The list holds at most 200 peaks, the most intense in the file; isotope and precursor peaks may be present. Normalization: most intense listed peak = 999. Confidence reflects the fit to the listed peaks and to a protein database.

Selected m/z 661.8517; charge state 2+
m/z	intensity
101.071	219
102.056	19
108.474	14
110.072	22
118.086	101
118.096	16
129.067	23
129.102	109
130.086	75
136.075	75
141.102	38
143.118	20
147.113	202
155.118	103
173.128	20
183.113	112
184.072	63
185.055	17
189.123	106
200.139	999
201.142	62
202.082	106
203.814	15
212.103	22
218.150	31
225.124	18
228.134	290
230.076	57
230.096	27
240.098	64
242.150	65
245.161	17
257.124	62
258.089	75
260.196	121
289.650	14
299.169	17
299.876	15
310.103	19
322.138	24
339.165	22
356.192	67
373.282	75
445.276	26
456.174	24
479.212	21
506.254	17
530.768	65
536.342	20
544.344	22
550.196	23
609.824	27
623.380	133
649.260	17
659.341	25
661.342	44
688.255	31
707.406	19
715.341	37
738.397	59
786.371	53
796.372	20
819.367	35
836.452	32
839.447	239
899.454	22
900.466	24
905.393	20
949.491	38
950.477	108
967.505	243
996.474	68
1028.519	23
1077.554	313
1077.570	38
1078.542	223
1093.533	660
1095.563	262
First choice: NIQQTDSYLLK (0.99)
PTMs: none | Molecular formula: C58H95N15O20 | Mass error: +0.8 ppm | Share of listed intensity explained: 62% | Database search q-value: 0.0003 | Protein match: Sodium/potassium-transporting ATPase subunit beta (NEMVEDRAFT_v1g237547, A7SVE8) | Position in protein: 269-279 | Stretches of unproven order: N1-I2
Peak identities: y1 147.113 | y2 260.196 | y3 373.282 | y4 536.342 | y5 623.380 | y6 738.397 | y7 839.447 | y8 967.505 | y9 1095.563 | b2 228.134 | b3 356.192 | y1-H2O 129.102 | y1-NH3 130.086 | y8-H2O 949.491 | y8-NH3 950.477 | y9-H2O 1077.554 | y9-NH3 1078.542 | b3-NH3 339.165 | a2 200.139 | IQ internal 242.150 | QQ internal 257.124 | DSYL internal 479.212 | Q immonium 101.071 | Y immonium 136.075 | a2 iso1 201.142

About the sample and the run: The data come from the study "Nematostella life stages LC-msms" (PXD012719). The specimen is from Nematostella vectensis. The peptides result from digestion with trypsin. Acquisition instrument: Q Exactive. Fragments with a clear isotope pattern were recalculated as singly charged ions.